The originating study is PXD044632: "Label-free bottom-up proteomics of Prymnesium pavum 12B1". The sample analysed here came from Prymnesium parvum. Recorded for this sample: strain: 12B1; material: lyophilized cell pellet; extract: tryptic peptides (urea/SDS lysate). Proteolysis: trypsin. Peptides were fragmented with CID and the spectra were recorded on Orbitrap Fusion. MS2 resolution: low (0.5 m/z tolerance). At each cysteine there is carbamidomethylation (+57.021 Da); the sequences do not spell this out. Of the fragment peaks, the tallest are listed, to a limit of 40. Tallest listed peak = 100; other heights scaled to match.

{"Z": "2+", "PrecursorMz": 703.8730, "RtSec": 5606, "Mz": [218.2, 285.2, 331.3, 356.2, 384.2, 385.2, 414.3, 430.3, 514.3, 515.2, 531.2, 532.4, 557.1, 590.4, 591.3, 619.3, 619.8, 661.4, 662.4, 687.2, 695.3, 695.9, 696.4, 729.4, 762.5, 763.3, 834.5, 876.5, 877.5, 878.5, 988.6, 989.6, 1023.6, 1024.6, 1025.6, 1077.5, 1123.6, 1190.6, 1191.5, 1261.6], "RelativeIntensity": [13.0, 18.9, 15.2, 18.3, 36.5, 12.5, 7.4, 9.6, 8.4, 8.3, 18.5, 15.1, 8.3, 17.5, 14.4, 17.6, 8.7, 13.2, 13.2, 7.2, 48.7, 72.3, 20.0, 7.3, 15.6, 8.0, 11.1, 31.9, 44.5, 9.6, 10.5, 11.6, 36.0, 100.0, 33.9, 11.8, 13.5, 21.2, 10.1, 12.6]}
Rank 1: GLNVFNTACVLAK
Probability: 0.99
Elemental formula: C62H103N17O18S; Calculated monoisotopic mass: 1405.7388 Da; Mass error: -5.2 ppm; Backbone bonds with an ion: 10 of 12; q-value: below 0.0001; Neutral mass: 1405.731 Da; Residues the ladder does not order: G1-L2, A12-K13
Labelled peaks:
mz,ion
695.3,precursor-H2O^2
384.2,b4
1023.6,y9
876.5,y8
285.2,b3
531.2,b5
356.2,a4
619.3,y11^2
590.4,y5
762.5,y7
331.3,y3
661.4,y6
218.2,y2
385.2,b4 M+1
430.3,y4
514.3,b5-NH3
763.3,y7 M+1
729.4,b7-NH3